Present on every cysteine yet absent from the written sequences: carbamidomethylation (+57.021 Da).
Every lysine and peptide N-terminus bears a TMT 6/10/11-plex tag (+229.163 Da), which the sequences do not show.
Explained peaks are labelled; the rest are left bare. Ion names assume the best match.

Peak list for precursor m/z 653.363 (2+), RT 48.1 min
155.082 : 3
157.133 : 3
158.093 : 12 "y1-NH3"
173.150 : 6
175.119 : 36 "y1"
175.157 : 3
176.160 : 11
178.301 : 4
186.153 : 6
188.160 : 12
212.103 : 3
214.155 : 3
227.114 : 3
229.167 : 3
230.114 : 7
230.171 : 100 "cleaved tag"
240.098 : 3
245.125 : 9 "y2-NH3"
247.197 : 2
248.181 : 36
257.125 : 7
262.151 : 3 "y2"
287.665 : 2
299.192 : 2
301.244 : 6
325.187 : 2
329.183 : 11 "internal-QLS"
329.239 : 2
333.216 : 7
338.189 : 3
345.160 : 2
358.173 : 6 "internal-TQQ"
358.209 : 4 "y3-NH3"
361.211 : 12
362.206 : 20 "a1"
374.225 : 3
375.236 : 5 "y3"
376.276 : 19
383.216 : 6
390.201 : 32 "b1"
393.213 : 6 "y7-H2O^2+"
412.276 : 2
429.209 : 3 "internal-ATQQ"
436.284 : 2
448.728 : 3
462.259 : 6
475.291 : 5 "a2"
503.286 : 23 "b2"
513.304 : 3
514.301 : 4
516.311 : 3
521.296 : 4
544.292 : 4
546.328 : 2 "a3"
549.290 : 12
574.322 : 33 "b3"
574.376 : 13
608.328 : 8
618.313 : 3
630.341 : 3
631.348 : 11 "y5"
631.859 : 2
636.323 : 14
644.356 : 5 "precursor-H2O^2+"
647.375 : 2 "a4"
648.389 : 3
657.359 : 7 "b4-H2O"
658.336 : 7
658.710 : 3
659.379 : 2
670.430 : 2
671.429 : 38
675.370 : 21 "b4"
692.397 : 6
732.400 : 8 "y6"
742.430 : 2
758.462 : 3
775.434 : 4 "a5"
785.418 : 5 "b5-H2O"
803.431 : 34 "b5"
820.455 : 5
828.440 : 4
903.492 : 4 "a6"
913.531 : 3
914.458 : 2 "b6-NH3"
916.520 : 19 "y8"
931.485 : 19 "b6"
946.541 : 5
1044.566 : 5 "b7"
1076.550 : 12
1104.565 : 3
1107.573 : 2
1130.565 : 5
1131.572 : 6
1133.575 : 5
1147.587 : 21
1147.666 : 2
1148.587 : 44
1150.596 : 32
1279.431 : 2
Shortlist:
#1 CLATQQLSR	99%
PTMs: only the fixed ones
Elemental formula: C51[13C]4H97N16[15N]O17S
Explained intensity: 48%
Backbone bonds with an ion: 8 of 8
Protein: DCC-interacting protein 13-beta (Appl2, Q8K3G9)
Location: 55-63
Precursor neutral mass: 1304.711 Da
Specificity: one end was not made by the enzyme

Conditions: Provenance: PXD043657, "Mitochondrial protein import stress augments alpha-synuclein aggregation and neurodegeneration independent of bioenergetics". The specimen is from Mus musculus. Recorded for this sample: material: spinal cord, Triton X-100 insoluble fraction; extract: 0.5% Triton X-100 insoluble fraction. Protein cleavage by trypsin. What were the spectra measured on? Orbitrap Fusion Lumos.